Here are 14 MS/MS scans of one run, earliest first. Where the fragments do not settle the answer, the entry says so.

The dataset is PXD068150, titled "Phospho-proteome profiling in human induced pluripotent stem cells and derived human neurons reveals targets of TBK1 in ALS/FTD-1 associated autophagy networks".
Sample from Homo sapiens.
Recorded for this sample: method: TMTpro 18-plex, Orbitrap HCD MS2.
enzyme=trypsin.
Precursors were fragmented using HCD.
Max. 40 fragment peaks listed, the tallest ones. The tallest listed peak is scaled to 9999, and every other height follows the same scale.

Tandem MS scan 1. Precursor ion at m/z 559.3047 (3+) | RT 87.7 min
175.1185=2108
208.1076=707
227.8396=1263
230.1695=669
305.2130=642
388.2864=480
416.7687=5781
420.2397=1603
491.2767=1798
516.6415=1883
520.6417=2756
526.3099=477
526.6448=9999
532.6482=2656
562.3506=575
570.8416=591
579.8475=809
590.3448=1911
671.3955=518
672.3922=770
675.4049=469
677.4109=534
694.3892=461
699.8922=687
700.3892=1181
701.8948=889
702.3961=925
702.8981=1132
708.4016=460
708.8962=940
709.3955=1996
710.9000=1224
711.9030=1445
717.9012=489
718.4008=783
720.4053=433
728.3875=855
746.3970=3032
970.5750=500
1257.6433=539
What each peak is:
  175.1185 y_1
  416.7687 y_4++
  420.2397 b_1
  491.2767 b_2
  590.3448 b_3
  579.8475 y_8-H3PO4++
  746.3970 b_5-H3PO4
  562.3506 a_3
  526.6448 p-H3PO4+++
  305.2130 tag ion
Possible peptides:
#1 [TMTpro]-DAVSS[Phospho]PQK[TMTpro]R, strong
#2 [TMTpro]-DAVS[Phospho]SPQK[TMTpro]R, very weak
Calculated mass: 1674.8951 Da
Backbone bonds with an ion: 5 of 8

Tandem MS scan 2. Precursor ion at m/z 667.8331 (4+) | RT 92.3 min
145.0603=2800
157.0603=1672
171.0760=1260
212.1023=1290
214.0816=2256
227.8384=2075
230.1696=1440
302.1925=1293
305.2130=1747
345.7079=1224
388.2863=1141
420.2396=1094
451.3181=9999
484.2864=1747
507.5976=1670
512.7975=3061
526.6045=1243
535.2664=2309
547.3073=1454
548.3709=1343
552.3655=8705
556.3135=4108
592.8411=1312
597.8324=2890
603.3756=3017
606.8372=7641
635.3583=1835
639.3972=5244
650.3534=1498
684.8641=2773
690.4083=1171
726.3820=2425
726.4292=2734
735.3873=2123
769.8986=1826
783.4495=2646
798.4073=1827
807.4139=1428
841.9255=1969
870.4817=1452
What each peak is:
  451.3181 y_1
  552.3655 y_2
  639.3972 y_3
  726.4292 y_4
  783.4495 y_5
  870.4817 y_6
  420.2396 b_1
  535.2664 b_2
  484.2864 b_3++
  512.7975 b_4++
  556.3135 b_5++
  606.8372 b_6++
  650.3534 b_7++
  547.3073 b_5-H2O++
  597.8324 b_6-H2O++
  684.8641 b_8-H3PO4++
  735.3873 b_9-H3PO4++
  807.4139 b_11-H3PO4++
  145.0603 GS internal
  305.2130 tag ion
Possible peptides:
#1 [TMTpro]-DDK[TMTpro]GSTSS[Phospho]TSGSSGSSTK[TMTpro], weak
#2 [TMTpro]-DDK[TMTpro]GSTSST[Phospho]SGSSGSSTK[TMTpro], very weak
#3 [TMTpro]-DDK[TMTpro]GSTS[Phospho]STSGSSGSSTK[TMTpro], very weak
#4 [TMTpro]-DDK[TMTpro]GS[Phospho]TSSTSGSSGSSTK[TMTpro], very weak

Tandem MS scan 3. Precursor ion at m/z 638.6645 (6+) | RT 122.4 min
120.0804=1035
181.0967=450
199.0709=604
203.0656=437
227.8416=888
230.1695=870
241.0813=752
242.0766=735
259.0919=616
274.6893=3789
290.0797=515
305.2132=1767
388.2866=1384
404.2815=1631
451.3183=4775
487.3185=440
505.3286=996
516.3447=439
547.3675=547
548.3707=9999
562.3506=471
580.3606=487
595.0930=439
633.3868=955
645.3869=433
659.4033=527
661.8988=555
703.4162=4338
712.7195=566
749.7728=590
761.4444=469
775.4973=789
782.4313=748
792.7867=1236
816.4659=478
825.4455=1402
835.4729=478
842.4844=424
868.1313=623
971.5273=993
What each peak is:
  451.3183 y_1
  548.3707 y_2
  274.6893 y_2++
  404.2815 b_1
  505.3286 b_2
  633.3868 b_3
  761.4444 b_4
  661.8988 b_6++
  782.4313 b_15+++
  825.4455 b_16+++
  868.1313 b_18+++
  659.4033 y_3-H2O
  487.3185 b_2-H2O
  703.4162 b_7-H3PO4++
  203.0656 SD internal
  241.0813 EE-H2O internal
  259.0919 EE internal
  290.0797 C[Carbamidomethyl]E internal
  562.3506 EK[TMTpro] internal
  305.2132 tag ion
Possible peptides:
#1 [TMTpro]-VTQQEK[TMTpro]T[Phospho]PPPRPSPLEAGSDGC[Carbamidomethyl]EEPK[TMTpro], moderate
#2 [TMTpro]-VTQQEK[TMTpro]TPPPRPS[Phospho]PLEAGSDGC[Carbamidomethyl]EEPK[TMTpro], very weak

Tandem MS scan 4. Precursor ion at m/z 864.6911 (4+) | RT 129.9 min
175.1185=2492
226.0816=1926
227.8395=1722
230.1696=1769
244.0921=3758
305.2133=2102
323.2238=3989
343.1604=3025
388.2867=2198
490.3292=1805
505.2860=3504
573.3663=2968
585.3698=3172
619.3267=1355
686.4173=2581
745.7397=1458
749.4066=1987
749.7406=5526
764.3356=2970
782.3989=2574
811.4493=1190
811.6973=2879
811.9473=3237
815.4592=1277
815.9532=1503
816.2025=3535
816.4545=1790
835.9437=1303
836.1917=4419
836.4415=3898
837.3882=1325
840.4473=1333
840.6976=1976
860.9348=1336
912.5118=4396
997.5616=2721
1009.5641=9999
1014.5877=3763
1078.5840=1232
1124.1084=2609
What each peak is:
  175.1185 y_1
  585.3698 y_5
  686.4173 y_6
  815.4592 y_7
  912.5118 y_8
  1009.5641 y_9
  505.2860 y_9++
  1078.5840 y_10-H3PO4
  840.4473 b_10-H2O++
  305.2133 tag ion
Possible peptides:
#1 [TMTpro]-QDVVGK[TMTpro]T[Phospho]PPSTTVGSHS[Phospho]PPETPVLTR, weak
#2 [TMTpro]-QDVVGK[TMTpro]TPPSTTVGS[Phospho]HS[Phospho]PPETPVLTR, very weak
#3 [TMTpro]-QDVVGK[TMTpro]TPPS[Phospho]TTVGSHS[Phospho]PPETPVLTR, very weak
#4 [TMTpro]-QDVVGK[TMTpro]TPPSTT[Phospho]VGSHS[Phospho]PPETPVLTR, very weak

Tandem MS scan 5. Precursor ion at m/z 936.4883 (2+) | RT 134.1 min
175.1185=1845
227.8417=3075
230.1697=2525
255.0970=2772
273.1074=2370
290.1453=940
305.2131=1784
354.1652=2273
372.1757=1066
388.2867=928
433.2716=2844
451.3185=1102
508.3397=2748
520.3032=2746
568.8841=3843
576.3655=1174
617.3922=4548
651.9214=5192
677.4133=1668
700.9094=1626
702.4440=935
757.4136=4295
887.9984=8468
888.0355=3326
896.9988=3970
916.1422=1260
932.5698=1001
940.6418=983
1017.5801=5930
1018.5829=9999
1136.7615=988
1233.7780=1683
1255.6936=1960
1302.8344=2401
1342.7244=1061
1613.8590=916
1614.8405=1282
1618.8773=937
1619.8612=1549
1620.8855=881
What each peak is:
  175.1185 y_1
  1017.5801 y_11
  433.2716 b_1
  520.3032 b_2
  757.4136 b_5-H3PO4
  305.2131 tag ion
Possible peptides:
#1 [TMTpro]-QSPAS[Phospho]PPPLGGGAPVR, strong
Calculated mass: 1870.9627 Da
Backbone bonds with an ion: 4 of 15

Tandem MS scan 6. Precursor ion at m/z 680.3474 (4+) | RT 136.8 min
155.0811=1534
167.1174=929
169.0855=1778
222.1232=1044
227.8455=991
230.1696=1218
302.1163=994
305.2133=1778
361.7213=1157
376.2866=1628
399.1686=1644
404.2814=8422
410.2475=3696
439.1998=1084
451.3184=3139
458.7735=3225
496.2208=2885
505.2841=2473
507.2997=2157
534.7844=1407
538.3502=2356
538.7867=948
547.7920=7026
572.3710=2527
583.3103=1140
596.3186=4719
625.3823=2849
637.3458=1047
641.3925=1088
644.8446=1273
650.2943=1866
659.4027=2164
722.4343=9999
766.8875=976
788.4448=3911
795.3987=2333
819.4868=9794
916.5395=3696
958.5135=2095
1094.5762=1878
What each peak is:
  451.3184 y_1
  538.3502 y_2
  625.3823 y_3
  722.4343 y_4
  361.7213 y_4++
  819.4868 y_5
  410.2475 y_5++
  916.5395 y_6
  458.7735 y_6++
  507.2997 y_7++
  404.2814 b_1
  572.3710 b_3
  659.4027 b_4
  788.4448 b_5
  641.3925 b_4-H2O
  958.5135 b_7-H3PO4
  376.2866 a_1
  155.0811 PG internal
  302.1163 PM[Oxidation]G internal
  399.1686 PPM[Oxidation]G internal
  439.1998 PPPM[Oxidation] internal
  496.2208 PPPM[Oxidation]G internal
  305.2133 tag ion
Possible peptides:
#1 [TMTpro]-VPASETS[Phospho]PGPPPM[Oxidation]GPPPPSSK[TMTpro], strong
#2 [TMTpro]-VPASET[Phospho]SPGPPPM[Oxidation]GPPPPSSK[TMTpro], very weak
Calculated mass: 2717.3633 Da
Backbone bonds with an ion: 11 of 20

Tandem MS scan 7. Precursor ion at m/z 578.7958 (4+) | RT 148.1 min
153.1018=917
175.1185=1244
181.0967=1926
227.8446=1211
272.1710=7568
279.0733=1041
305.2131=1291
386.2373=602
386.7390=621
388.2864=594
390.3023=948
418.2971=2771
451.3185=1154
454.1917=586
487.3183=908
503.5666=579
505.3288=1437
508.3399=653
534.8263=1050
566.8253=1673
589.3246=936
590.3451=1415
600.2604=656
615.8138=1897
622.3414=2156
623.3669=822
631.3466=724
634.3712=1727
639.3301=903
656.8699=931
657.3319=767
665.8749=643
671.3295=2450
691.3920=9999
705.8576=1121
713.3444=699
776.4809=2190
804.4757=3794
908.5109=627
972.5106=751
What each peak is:
  175.1185 y_1
  272.1710 y_2
  615.8138 y_7++
  503.5666 y_9+++
  418.2971 b_1
  505.3288 b_2
  634.3712 b_3
  691.3920 b_4
  804.4757 b_5
  566.8253 y_7-H3PO4++
  657.3319 y_8-H3PO4++
  705.8576 y_9-H3PO4++
  487.3183 b_2-H2O
  390.3023 a_1
  776.4809 a_5
  279.0733 PT[Phospho] internal
  305.2131 tag ion
Possible peptides:
#1 [TMTpro]-ISEGLPT[Phospho]PTK[TMTpro]M[Oxidation]T[Phospho]PR, strong
#2 [TMTpro]-ISEGLPT[Phospho]PT[Phospho]K[TMTpro]M[Oxidation]TPR, very weak
Calculated mass: 2311.1545 Da
Backbone bonds with an ion: 8 of 13

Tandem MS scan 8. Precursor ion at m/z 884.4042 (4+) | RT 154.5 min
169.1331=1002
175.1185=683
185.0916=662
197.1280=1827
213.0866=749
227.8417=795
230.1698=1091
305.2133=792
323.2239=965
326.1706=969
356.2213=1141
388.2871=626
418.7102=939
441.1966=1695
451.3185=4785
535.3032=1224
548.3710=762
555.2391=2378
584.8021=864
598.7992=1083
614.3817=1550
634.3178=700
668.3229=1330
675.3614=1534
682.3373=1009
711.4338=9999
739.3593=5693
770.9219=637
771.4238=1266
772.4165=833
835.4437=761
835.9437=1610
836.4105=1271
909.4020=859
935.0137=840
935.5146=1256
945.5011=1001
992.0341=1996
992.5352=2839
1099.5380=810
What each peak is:
  451.3185 y_1
  614.3817 y_2
  711.4338 y_3
  356.2213 y_3++
  945.5011 y_5
  535.3032 b_2
  682.3373 b_3
  739.3593 b_4
  836.4105 b_5
  675.3614 b_4-CH4SO
  772.4165 b_5-CH4SO
  1099.5380 b_8-H3PO4
  305.2133 tag ion
Possible peptides:
#1 [TMTpro]-TEM[Oxidation]GPPPS[Phospho]PASTC[Carbamidomethyl]SDASSIASSASM[Oxidation]PYK[TMTpro], strong
Calculated mass: 3533.5899 Da
Backbone bonds with an ion: 8 of 27

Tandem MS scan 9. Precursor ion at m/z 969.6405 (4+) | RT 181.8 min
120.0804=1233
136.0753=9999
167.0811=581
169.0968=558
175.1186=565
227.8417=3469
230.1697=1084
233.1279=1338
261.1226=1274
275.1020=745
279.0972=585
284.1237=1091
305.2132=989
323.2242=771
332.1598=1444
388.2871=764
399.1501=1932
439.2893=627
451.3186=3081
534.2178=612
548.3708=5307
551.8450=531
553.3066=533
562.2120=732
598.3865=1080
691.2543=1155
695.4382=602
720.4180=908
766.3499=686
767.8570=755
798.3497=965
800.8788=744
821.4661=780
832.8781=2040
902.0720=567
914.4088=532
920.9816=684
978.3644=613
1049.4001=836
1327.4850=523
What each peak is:
  451.3186 y_1
  548.3708 y_2
  720.4180 y_4
  821.4661 y_5
  691.2543 b_6
  832.8781 y_12-H3PO4++
  914.4088 y_13-H3PO4++
  275.1020 b_2-H2O
  169.0968 PA internal
  233.1279 YP-CO internal
  261.1226 YP internal
  279.0972 DY internal
  284.1237 PAD internal
  332.1598 YPA internal
  399.1501 PADD internal
  562.2120 PADDY internal
  136.0753 immonium Y
  305.2132 tag ion
Possible peptides:
#1 [Acetyl]-SYPADDYESEAAYDPYAYPS[Phospho]DYDM[Oxidation]HTGDPK[TMTpro], weak

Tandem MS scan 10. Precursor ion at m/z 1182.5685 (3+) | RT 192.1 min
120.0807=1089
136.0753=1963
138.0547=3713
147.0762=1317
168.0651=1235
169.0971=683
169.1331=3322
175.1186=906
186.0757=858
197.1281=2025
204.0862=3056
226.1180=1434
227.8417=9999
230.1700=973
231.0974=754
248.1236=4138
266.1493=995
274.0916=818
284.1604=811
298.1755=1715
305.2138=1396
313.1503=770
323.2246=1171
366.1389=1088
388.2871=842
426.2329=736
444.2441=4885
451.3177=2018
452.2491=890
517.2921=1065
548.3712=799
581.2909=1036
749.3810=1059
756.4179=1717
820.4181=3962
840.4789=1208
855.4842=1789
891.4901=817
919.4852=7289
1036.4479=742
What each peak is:
  147.0762 y_1
  248.1236 y_2
  444.2441 y_4
  840.4789 y_8
  452.2491 b_1
  581.2909 b_2
  749.3810 b_4
  820.4181 b_5
  919.4852 b_6
  231.0974 y_2-NH3
  426.2329 y_4-H2O
  517.2921 b_2-CH4SO
  756.4179 b_5-CH4SO
  855.4842 b_6-CH4SO
  891.4901 a_6
  266.1493 PAP internal
  284.1604 PVS internal
  298.1755 SLP internal
  313.1503 PQS internal
  305.2138 tag ion
Possible peptides:
#1 [TMTpro]-M[Oxidation]EPAAVPPQAM[Oxidation]NSGS[Phospho]PAPQSNQVPVSLPVTQ, weak
#2 [TMTpro]-M[Oxidation]EPAAVPPQAM[Oxidation]NSGSPAPQS[Phospho]NQVPVSLPVTQ, very weak
#3 [TMTpro]-M[Oxidation]EPAAVPPQAM[Oxidation]NS[Phospho]GSPAPQSNQVPVSLPVTQ, very weak

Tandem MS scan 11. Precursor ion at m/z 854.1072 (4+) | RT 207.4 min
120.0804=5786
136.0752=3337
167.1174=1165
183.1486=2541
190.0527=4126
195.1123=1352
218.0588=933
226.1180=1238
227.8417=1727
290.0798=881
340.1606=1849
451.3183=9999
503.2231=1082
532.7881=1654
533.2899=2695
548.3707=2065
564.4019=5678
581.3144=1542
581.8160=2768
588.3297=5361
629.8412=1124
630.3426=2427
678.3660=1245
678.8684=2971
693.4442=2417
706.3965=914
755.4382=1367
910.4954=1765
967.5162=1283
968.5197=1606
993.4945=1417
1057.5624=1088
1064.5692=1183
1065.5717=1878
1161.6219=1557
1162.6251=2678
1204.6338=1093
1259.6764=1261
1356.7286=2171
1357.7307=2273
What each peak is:
  451.3183 y_1
  564.4019 y_2
  693.4442 y_3
  910.4954 y_5
  1057.5624 y_6
  340.1606 PQN internal
  503.2231 PQNY internal
  706.3965 PLRPQN internal
  120.0804 immonium F
  136.0752 immonium Y
Possible peptides:
#1 [Acetyl]-MEDS[Phospho]MDMDMS[Phospho]PLRPQNYLFGC[Carbamidomethyl]ELK[TMTpro], weak
#2 [Acetyl]-MEDSMDMDMS[Phospho]PLRPQNY[Phospho]LFGC[Carbamidomethyl]ELK[TMTpro], very weak

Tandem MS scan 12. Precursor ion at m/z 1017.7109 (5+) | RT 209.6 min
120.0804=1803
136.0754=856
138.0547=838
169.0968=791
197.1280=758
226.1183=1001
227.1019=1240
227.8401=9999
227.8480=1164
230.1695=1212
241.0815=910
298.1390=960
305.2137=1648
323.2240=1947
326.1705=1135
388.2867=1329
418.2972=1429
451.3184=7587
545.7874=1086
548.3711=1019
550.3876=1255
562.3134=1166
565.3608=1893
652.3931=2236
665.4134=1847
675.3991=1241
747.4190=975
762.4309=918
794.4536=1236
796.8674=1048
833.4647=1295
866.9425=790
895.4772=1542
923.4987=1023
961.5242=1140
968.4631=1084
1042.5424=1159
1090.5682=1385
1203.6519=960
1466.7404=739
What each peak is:
  451.3184 y_1
  565.3608 y_2
  652.3931 y_3
  895.4772 y_5
  1042.5424 y_6
  562.3134 b_2
  675.3991 b_3
  762.4309 b_4
  833.4647 b_5
  961.5242 b_6
  1090.5682 b_7
  1203.6519 b_8
  326.1705 PEV internal
  120.0804 immonium F
  305.2137 tag ion
Possible peptides:
#1 [TMTpro]-EQLSAQELM[Oxidation]ESGLQIQK[TMTpro]S[Phospho]PEPEVLSTQEDLFDQSNK[TMTpro], weak
#2 [TMTpro]-EQLSAQELM[Oxidation]ESGLQIQK[TMTpro]SPEPEVLS[Phospho]TQEDLFDQSNK[TMTpro], very weak
#3 [TMTpro]-EQLSAQELM[Oxidation]ES[Phospho]GLQIQK[TMTpro]SPEPEVLSTQEDLFDQSNK[TMTpro], very weak
#4 [TMTpro]-EQLSAQELM[Oxidation]ESGLQIQK[TMTpro]SPEPEVLST[Phospho]QEDLFDQSNK[TMTpro], very weak

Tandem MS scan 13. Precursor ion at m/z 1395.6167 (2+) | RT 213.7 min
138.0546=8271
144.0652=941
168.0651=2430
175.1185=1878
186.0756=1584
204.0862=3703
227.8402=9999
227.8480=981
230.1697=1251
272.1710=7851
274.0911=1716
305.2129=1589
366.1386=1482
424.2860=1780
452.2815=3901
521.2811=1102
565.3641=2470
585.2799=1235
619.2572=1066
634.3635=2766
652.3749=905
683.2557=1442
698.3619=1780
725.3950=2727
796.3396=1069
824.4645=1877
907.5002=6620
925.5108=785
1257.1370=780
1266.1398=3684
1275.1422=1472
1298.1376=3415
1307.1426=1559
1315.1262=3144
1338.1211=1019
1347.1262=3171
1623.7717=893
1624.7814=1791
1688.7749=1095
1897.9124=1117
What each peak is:
  175.1185 y_1
  272.1710 y_2
  683.2557 y_5
  796.3396 y_6
  452.2815 b_1
  565.3641 b_2
  725.3950 b_3
  824.4645 b_4
  925.5108 b_5
  585.2799 y_5-H3PO4
  619.2572 y_5-CH4SO
  698.3619 y_6-H3PO4
  907.5002 b_5-H2O
  424.2860 a_1
  305.2129 tag ion
Possible peptides:
#1 [TMTpro]-FIC[Carbamidomethyl]VTPTTC[Carbamidomethyl]S[Phospho]NTIDLPM[Oxidation]S[Phospho]PR, very weak
#2 [TMTpro]-FIC[Carbamidomethyl]VTPT[Phospho]TC[Carbamidomethyl]SNTIDLPM[Oxidation]S[Phospho]PR, very weak
#3 [TMTpro]-FIC[Carbamidomethyl]VTPTT[Phospho]C[Carbamidomethyl]SNTIDLPM[Oxidation]S[Phospho]PR, very weak
#4 [TMTpro]-FIC[Carbamidomethyl]VTPTTC[Carbamidomethyl]SNT[Phospho]IDLPM[Oxidation]S[Phospho]PR, very weak

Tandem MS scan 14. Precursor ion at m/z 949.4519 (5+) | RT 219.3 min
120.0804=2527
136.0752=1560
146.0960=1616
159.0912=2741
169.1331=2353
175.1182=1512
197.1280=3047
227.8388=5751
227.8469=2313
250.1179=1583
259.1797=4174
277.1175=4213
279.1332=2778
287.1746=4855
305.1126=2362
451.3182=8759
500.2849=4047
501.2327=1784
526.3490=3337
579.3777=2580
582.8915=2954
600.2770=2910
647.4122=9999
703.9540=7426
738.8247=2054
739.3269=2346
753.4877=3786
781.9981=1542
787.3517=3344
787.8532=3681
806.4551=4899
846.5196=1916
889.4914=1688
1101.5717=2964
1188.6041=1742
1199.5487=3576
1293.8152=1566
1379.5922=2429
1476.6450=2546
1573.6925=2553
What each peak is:
  175.1182 y_1
  1379.5922 y_11
  1476.6450 y_12
  738.8247 y_12++
  1573.6925 y_13
  787.3517 y_13++
  526.3490 b_7++
  582.8915 b_8++
  1293.8152 b_9
  647.4122 b_9++
  703.9540 b_10++
  753.4877 b_11++
  781.9981 b_12++
  846.5196 b_13++
  136.0752 immonium Y
  739.3269 y_12++ isotope
  787.8532 y_13++ isotope
Possible peptides:
#1 [TMTpro]-RPAVLPLLELVGESGNNTS[Phospho]TDGSLPST[Phospho]PPPAEEEEDELYR, very weak
#2 [TMTpro]-RPAVLPLLELVGESGNNTSTDGS[Phospho]LPST[Phospho]PPPAEEEEDELYR, very weak
#3 [TMTpro]-RPAVLPLLELVGESGNNTSTDGSLPS[Phospho]T[Phospho]PPPAEEEEDELYR, very weak
#4 [TMTpro]-RPAVLPLLELVGES[Phospho]GNNTSTDGSLPST[Phospho]PPPAEEEEDELYR, very weak